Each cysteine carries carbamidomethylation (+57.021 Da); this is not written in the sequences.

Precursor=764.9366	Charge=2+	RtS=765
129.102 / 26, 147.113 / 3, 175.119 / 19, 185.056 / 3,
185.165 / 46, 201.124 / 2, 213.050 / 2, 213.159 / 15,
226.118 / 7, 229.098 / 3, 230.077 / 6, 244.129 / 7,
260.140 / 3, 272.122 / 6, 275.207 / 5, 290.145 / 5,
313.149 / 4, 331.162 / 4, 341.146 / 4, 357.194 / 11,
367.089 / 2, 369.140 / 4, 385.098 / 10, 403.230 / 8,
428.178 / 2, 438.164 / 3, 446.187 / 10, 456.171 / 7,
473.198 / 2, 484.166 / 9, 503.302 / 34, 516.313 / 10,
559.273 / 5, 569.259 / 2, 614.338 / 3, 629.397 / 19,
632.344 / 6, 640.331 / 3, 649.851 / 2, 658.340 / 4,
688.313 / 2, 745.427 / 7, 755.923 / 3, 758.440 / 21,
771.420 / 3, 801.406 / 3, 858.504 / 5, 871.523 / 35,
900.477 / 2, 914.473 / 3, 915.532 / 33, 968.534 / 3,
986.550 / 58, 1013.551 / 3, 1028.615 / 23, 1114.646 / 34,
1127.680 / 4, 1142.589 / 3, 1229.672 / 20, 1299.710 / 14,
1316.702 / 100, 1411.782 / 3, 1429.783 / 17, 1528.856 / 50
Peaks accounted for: [(175.119, "y1+ +R"), (290.145, "y2+ +D"), (403.230, "y3+ +L"), (516.313, "y4+ +L"), (629.397, "y5+ +L"), (758.440, "y6+ +E"), (871.523, "y7+ +L"), (986.550, "y8+ +D"), (1114.646, "y9+ +K"), (1229.672, "y10+ +D"), (1316.702, "y11+ +S"), (1429.783, "y12+ +I"), (213.159, "b2+ +VI"), (658.340, "b6+"), (771.420, "b7+ +L"), (1013.551, "b9+ +EL"), (968.534, "y8-H2O+"), (649.851, "y11-H2O++"), (1411.782, "y12-H2O+"), (640.331, "b6-H2O+"), (185.165, "a2+"), (755.923, "precursor-H2O++"), (1528.856, "precursor+"), (201.124, "IS internal"), (244.129, "DK internal"), (313.149, "SDK-H2O internal"), (331.162, "SDK internal"), (446.187, "SDKD internal")]
Interpretation: VISDKDLELLLDR
Confidence: fairly high
Precursor mass error: +5.1 ppm; Explained intensity: 66%; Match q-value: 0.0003; Observed mass: 1527.859 Da; Order not shown by the fragments: none

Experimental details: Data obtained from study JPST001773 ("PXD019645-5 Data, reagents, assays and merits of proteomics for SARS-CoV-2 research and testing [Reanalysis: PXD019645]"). Cell lysate digested and fractionated offline (about 48 fractions); fractions analysed by LC-MS/MS on an Orbitrap Fusion Lumos, processed with MaxQuant. Digestion: trypsin. Instrument of acquisition: Orbitrap Fusion Lumos.